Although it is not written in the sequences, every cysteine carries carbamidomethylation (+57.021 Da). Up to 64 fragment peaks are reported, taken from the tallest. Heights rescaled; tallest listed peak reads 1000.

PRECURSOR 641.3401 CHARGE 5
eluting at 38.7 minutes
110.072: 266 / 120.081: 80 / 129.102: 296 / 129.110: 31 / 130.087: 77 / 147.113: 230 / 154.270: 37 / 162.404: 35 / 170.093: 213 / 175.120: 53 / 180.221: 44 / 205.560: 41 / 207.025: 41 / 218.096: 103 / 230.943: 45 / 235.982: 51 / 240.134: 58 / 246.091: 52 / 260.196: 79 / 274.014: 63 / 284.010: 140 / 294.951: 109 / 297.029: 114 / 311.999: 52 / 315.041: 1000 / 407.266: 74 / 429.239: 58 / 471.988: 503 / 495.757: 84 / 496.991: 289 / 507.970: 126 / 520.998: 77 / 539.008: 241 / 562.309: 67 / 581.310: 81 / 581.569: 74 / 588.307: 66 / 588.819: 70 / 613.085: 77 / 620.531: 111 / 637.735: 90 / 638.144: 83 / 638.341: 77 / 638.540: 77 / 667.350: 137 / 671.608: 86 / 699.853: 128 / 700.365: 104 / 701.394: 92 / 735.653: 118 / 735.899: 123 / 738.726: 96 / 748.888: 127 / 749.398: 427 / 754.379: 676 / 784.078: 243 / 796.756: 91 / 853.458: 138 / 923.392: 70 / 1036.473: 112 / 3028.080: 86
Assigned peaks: 147.113: y1; 260.196: y2; 407.266: y3; 667.350: y5; 754.379: y6; 853.458: y7; 495.757: y8^2; 748.888: y12^2; 749.398: y18^3; 796.756: y20^3; 246.091: b2; 784.078: b20^3; 129.102: y1-H2O; 130.087: y1-NH3; 218.096: a2; 637.735: precursor-H2O^5; 110.072: immonium H; 120.081: immonium F
Putative peptide: NMQKEAIAAHKENKLHLQQHVSMEFLK [probable, 90%]
PTMs: none; Chemical formula: C140H228N42O40S2; Calculated monoisotopic mass: 3201.6539 Da; Error: +3.2 ppm; Backbone bonds with an ion: 11 of 26; Precursor neutral mass: 3201.664 Da; Residues whose order the peaks leave open: N1-M2, Q3-I7, H10-L15, H16-Q19, M23-E24

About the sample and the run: Taxon: Homo sapiens. Protein digestion was performed with trypsin. The fragmentation method was HCD.